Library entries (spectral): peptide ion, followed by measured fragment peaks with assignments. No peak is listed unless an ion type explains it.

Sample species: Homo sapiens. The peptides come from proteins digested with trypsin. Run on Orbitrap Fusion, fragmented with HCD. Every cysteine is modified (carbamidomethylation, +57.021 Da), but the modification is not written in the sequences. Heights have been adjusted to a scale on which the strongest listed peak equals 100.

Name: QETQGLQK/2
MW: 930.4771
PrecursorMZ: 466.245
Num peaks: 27
129.102 83 y1-H2O
130.086 39 y1-NH3
147.113 70 y1
230.114 40 a2
240.099 21 b2-H2O
241.081 24 b2-NH3
257.161 36 y2-H2O
258.144 57 y2-NH3
269.124 13 internal-TQG-H2O
275.171 30 y2
287.136 21 internal-TQG
299.172 16 internal-QGL
341.146 34 b3-H2O
342.130 15 b3-NH3
388.253 10 y3
400.219 10 internal-TQGL
428.248 13 y4-NH3
445.277 100 y4
457.241 53 precursor-H2O++
469.205 11 b4-H2O
526.225 68 b5-H2O
556.310 51 y5-NH3
573.337 20 y5
639.310 51 b6-H2O
674.381 64 y6
767.366 16 b7-H2O
803.419 17 y7
Confidence in the match: high